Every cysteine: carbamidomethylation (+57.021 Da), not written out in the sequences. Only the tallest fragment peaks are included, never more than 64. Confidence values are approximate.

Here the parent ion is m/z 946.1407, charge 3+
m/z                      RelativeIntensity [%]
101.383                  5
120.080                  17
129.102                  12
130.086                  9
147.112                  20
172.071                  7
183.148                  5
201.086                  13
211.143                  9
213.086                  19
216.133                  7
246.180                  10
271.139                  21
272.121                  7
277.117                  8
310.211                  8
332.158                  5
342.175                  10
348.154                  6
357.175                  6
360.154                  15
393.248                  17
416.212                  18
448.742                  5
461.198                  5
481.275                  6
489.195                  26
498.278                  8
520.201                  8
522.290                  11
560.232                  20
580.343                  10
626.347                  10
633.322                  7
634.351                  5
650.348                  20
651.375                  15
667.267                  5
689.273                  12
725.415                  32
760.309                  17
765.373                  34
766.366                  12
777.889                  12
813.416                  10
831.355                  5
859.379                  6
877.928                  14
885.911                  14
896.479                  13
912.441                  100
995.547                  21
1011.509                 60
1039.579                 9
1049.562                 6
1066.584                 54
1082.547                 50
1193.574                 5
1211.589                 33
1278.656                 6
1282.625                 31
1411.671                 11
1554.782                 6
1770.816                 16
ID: SKEAPLVGNVAPDFEAEAVFDQEFVK, 0.99
Modifications: none; Matched intensity: 91%; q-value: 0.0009; Precursor neutral mass: 2835.400 Da; Specificity: one end was not made by the enzyme; Order not fixed by the main ion series: S1-K2, E3-A4, P5-L6, G8-N9, P12-D13
Fragment assignments: 120.080 [imm. F], 129.102 [y1-H2O], 130.086 [y1-NH3], 147.112 [y1], 172.071 [int GN], 183.148 [int PL-CO], 201.086 [int EA], 211.143 [int PL], 213.086 [int PD], 216.133 [b2], 246.180 [y2], 271.139 [int VGN], 272.121 [int AEA], 277.117 [int FE], 310.211 [int PLV], 342.175 [int GNVA], 348.154 [int FEA], 360.154 [int PDF], 393.248 [y3], 416.212 [b4], 448.742 [b9++], 481.275 [int PLVGN], 489.195 [int PDFE], 498.278 [b10++], 520.201 [int FDQE], 522.290 [y4], 560.232 [int PDFEA], 580.343 [int PLVGNV], 626.347 [b6], 633.322 [y5-NH3], 650.348 [y5], 689.273 [int PDFEAE], 725.415 [b7], 765.373 [y6], 777.889 [b15++], 813.416 [b16++], 877.928 [b17++], 885.911 [y15++], 896.479 [b9], 912.441 [y7], 995.547 [b10], 1011.509 [y8], 1049.562 [b11-NH3], 1066.584 [b11], 1082.547 [y9], 1193.574 [y10-H2O], 1211.589 [y10], 1278.656 [b13], 1282.625 [y11], 1411.671 [y12], 1554.782 [b15], 1770.816 [y15]

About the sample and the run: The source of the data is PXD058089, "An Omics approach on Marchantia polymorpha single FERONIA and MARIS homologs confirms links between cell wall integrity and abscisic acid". Organism: Marchantia polymorpha. Conditions of this sample: run type: fraction series; material: thallus with rhizoids; pooled conditions: Tak-1, Tak-2, Mpfer-1, Mpmri-1; extract: strong cation exchange fractionation; fraction: SCX fraction 7. For digestion, trypsin was used. How were the spectra acquired? On Q Exactive Plus, using HCD.